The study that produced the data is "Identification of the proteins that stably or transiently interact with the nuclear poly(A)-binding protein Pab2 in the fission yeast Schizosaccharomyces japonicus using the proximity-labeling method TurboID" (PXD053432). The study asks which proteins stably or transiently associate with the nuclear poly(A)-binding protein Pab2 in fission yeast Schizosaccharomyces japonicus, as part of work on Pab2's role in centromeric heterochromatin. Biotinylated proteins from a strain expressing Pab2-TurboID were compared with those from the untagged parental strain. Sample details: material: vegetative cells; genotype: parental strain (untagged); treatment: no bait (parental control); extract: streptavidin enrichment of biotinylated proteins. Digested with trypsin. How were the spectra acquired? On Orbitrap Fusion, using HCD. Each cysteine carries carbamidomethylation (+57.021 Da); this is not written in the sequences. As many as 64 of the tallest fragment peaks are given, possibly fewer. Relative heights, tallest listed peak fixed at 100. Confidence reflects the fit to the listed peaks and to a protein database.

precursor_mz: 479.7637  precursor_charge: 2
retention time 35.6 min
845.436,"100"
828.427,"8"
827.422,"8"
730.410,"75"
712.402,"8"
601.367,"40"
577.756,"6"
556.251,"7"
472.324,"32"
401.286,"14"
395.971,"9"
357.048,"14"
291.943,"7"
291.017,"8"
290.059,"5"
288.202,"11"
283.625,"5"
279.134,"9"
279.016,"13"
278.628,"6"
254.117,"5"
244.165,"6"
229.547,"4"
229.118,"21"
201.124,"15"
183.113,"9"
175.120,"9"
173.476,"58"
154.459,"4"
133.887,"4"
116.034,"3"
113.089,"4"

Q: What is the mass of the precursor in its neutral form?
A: The value is 957.513 Da, the product of (m/z − 1.00728) and 2.

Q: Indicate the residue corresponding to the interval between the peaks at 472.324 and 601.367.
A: Between the peaks lies a gap of 129.043, matching glutamate (E), for which the residue mass is 129.043.

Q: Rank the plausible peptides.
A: LDEEALLR
Estimated probability: 0.99

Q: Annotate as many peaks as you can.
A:
| m/z | ion |
|---|---|
| 845.44 | y7 |
| 730.41 | y6 |
| 601.37 | y5 |
| 472.32 | y4 |
| 229.12 | b2 |
| 201.12 | a2 |
| 401.29 | y3 |
| 288.20 | y2 |
| 175.12 | y1 |
| 828.43 | y7-18 M+1 |
| 712.40 | y6-18 |
| 827.42 | y7-18 |